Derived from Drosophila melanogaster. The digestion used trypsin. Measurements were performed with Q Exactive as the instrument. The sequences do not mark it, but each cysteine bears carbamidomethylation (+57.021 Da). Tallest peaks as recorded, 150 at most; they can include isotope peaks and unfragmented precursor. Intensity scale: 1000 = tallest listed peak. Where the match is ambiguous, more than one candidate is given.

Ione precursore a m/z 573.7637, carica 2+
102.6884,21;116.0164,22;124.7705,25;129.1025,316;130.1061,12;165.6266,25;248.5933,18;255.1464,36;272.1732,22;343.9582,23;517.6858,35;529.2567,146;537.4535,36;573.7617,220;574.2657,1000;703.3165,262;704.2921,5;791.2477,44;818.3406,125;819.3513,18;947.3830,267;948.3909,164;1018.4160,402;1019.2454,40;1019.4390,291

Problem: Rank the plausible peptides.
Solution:
1. KAEDSSPCPR | near certain

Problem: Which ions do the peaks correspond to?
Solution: 272.17 is y2 +PR | 529.26 is y4 +PC | 703.32 is y6 +SS | 818.34 is y7 +D | 947.38 is y8 +E | 1018.42 is y9 +A | 255.15 is y2-NH3 | 573.76 is p²⁺ | 819.35 is y7+i | 948.39 is y8+i